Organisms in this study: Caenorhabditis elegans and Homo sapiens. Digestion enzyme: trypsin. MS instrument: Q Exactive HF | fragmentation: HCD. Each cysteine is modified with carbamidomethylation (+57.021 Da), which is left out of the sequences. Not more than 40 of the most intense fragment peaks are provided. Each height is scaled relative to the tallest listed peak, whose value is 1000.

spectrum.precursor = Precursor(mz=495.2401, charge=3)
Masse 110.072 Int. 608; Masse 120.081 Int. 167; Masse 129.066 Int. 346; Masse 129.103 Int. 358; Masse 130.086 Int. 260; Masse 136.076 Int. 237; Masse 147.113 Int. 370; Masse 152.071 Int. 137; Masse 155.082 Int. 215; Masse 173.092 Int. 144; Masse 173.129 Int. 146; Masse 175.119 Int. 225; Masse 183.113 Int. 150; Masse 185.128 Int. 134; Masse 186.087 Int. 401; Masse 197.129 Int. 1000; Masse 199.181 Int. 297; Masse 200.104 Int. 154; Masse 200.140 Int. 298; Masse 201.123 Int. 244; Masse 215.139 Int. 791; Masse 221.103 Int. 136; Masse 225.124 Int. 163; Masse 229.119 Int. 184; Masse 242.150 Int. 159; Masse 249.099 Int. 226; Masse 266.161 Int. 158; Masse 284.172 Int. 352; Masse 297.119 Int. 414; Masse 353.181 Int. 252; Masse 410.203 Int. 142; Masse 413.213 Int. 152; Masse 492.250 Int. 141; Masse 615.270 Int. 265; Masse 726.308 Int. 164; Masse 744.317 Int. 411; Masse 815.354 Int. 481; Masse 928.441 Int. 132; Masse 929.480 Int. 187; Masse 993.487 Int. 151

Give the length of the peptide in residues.
Residue count: 13.

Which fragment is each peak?
| m/z | ion |
|---|---|
| 147.113 | y1+ +K |
| 284.172 | y2+ +H |
| 413.213 | y3+ +E |
| 615.270 | y5+ +SD |
| 744.317 | y6+ +E |
| 815.354 | y7+ +A |
| 928.441 | y8+ +L |
| 129.103 | y1-H2O+ |
| 130.086 | y1-NH3+ |
| 266.161 | y2-H2O+ |
| 726.308 | y6-H2O+ |
| 225.124 | b2-H2O+ |
| 353.181 | b3-H2O+ |
| 215.139 | a2+ |
| 185.128 | int. LA |
| 186.087 | int. AN |
| 200.104 | int. QA |
| 242.150 | int. IQ |
| 110.072 | imm H |

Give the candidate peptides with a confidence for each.
EIQANLAESDEHK (0.99)

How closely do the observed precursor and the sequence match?
The calculated m/z is 495.2390, so the error is +2.3 ppm.

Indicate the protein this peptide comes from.
Myosin-11 (nmy-1, Q20641, Caenorhabditis elegans), residues 1262 to 1274.